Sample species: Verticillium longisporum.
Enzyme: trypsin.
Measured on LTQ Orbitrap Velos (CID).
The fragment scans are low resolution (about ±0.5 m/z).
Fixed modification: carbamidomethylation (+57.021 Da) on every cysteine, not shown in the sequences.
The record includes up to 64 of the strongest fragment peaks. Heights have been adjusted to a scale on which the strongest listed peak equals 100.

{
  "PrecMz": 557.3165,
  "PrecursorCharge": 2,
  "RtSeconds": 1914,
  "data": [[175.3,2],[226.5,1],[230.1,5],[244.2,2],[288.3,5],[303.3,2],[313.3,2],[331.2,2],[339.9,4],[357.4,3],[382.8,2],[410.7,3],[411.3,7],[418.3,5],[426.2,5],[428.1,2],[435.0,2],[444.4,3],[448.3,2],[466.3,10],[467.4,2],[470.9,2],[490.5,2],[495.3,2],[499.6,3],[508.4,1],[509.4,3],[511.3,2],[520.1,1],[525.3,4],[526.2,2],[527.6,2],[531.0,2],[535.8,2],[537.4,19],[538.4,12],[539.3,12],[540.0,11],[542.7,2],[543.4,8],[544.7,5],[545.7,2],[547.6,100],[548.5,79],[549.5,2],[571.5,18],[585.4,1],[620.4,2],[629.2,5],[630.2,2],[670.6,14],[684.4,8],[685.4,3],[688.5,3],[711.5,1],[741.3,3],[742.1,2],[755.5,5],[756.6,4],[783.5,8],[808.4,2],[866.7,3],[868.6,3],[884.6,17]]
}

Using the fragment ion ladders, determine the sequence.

The 2+ precursor at m/z 557.3165 corresponds to a neutral mass of 1112.618 Da.

y ions in order from the C-terminus, measured from water plus a proton (19.018):
y1 175.3: +156.3 = R
y2 288.3: +113.0 = L/I
y 571.5: +283.2 = a gap (could be P + W, in either order)
y 670.6: +99.1 = V
y 783.5: +112.9 = L/I
y 884.6: +101.1 = T
MH+ - last y ion: 229.0 = a gap (could be D + N, or K/Q + T, in either order)

The b-ion series, read from the N-terminus, with a start of 1.007 (one proton):
b2 230.1: +229.1 = a gap (could be D + N, or K/Q + T, in either order)
b4 444.4: +214.3 = a gap (could be D + V, or L/I + T, in either order)
b5 543.4: +99.0 = V
b7 711.5: +168.1 = a gap (could be A + P, in either order)
Subtracting water and the last b ion from MH+: 384.1 = an unassigned stretch

Across the two ladders, b 711.5 to the complement of y 288.3: 114.8 = D

The steps fix <gap 229.1>TLV<gap 168.1>DLR, where a mass stands for residues that they leave open. L stands for leucine or isoleucine, which have the same mass.

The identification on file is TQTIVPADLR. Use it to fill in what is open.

The gap of 229.1 is TQ, calculated 229.106.
The gap of 168.1 is PA, calculated 168.090.
Its calculated mass is 1112.619 Da, and the precursor gives 1112.618.

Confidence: firm, 99%
Ions assigned: 175.3 is y1, 288.3 is y2, 571.5 is y5, 670.6 is y6, 783.5 is y7, 884.6 is y8, 230.1 is b2, 444.4 is b4, 543.4 is b5, 711.5 is b7, 866.7 is y8-H2O, 426.2 is b4-H2O, 525.3 is b5-H2O